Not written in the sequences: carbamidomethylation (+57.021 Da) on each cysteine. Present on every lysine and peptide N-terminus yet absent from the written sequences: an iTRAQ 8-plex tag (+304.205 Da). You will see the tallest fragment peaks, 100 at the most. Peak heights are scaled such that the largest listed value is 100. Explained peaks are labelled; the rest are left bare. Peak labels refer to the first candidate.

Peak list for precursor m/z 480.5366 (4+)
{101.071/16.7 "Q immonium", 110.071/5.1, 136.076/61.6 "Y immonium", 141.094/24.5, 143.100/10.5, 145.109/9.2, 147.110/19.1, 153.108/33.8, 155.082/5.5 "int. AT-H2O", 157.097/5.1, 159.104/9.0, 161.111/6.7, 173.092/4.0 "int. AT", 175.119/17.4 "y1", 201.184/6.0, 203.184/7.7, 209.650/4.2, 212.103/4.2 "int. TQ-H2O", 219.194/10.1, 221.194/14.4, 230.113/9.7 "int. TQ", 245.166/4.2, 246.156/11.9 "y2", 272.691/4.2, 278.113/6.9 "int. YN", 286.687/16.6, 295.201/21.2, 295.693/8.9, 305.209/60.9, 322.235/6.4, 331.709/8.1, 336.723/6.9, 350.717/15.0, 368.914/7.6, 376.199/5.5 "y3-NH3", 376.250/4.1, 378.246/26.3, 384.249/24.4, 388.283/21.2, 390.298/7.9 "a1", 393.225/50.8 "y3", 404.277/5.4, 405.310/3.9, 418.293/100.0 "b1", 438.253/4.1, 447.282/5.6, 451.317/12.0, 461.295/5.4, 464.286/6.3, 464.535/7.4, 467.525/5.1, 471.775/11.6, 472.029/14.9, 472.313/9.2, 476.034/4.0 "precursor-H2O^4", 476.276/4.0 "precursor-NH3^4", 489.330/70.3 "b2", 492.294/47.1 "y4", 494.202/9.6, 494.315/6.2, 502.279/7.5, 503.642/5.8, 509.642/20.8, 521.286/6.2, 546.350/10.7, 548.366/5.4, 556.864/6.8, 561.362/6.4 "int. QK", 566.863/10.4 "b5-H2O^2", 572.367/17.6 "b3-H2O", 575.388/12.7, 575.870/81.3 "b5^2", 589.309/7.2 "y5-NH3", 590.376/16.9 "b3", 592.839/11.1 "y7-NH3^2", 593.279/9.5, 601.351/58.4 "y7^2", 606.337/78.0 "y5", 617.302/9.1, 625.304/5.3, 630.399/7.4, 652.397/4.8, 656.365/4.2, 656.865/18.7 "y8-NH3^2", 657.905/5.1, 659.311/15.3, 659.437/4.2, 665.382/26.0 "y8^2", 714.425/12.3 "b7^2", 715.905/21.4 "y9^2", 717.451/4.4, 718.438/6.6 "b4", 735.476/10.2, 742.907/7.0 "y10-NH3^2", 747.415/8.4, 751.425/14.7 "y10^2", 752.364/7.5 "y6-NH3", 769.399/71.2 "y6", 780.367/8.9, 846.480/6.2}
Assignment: IATQKYNVFAR
Confidence: near certain
Modified residues: only the fixed ones
Formula: C74[13C]14H143N23[15N]2O22
Precursor error: -4.0 ppm
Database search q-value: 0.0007
Protein's organism: Phaeodactylum tricornutum
Observed mass: 1918.117 Da
Order taken from the database: none

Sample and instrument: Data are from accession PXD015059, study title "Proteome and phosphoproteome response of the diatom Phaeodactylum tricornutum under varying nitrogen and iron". The sample is from Phaeodactylum tricornutum. The sample: material: cells. The protease here was trypsin. The mass spectrometer used for acquisition was LTQ Orbitrap Velos.